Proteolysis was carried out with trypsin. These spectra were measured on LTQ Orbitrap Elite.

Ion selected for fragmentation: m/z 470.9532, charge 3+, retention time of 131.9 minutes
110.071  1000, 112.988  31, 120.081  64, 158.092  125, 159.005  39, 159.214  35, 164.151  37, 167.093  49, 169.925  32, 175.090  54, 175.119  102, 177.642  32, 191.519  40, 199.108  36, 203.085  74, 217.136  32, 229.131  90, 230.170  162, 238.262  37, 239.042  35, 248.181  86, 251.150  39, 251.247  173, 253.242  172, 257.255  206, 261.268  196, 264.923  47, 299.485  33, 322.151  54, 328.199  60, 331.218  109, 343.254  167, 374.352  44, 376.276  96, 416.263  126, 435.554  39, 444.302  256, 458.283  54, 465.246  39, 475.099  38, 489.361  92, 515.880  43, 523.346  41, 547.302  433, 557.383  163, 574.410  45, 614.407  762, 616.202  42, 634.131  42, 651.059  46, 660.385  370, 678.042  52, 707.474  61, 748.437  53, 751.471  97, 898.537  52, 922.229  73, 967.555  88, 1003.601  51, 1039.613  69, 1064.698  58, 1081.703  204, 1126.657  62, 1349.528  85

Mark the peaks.
y(1) (175.119) | y(4) (416.263) | y(5) (547.302) | y(6) (660.385) | y(9) (967.555) | b(1) (331.218) | b(2) (444.302) | b(3) (557.383) | b(4) (614.407) | b(5) (751.471) | y(1)-NH3 (158.092) | y(2)-NH3 (229.131) | y(3)-NH3 (328.199) | int. MA-CO (175.090) | int. MA (203.085) | int. HL (251.150) | immonium H (110.071) | whole tag (230.170)

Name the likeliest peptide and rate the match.
(+229.16)-TLLGHLMAVAR [99%]